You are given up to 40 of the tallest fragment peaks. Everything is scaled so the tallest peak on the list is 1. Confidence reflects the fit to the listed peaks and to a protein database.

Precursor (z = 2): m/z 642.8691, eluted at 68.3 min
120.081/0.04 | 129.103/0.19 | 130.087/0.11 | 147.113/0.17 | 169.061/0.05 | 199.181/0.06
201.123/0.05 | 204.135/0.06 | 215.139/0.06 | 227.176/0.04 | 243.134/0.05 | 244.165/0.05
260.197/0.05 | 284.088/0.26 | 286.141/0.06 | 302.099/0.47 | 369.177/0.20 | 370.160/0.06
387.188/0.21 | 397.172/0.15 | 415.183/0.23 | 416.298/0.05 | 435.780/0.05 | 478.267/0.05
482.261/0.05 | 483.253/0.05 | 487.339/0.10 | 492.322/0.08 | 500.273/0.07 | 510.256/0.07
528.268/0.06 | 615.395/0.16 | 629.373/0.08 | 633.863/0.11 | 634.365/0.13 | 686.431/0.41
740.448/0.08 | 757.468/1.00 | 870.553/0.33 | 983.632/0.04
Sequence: EGDLIAAQARLK
Assignment confidence: firm
Mods: none; Theoretical neutral mass: 1283.7197 Da; Intensity explained: 86%; Backbone bonds with an ion: 9 of 11; Protein match: Prelamin-A/C (LMNA, P02545)
Ions assigned: 129.103 = y1-H2O, 130.087 = y1-NH3, 147.113 = y1, 169.061 = b2-H2O, 199.181 = internal LI-CO, 227.176 = internal LI, 260.197 = y2, 284.088 = b3-H2O, 286.141 = internal GDL, 302.099 = b3, 387.188 = a4, 397.172 = b4-H2O, 415.183 = b4, 416.298 = y3, 435.780 = y8^2, 487.339 = y4, 492.322 = y9^2, 500.273 = a5, 510.256 = b5-H2O, 528.268 = b5, 615.395 = y5, 633.863 = p-H2O^2, 634.365 = p-H2O^2 iso1, 686.431 = y6, 740.448 = y7-NH3, 757.468 = y7, 870.553 = y8, 983.632 = y9

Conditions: The origin of the sample is Homo sapiens. The sample: method: Q Exactive, LC-MS/MS. The protease used was trypsin. Fragmentation used: HCD.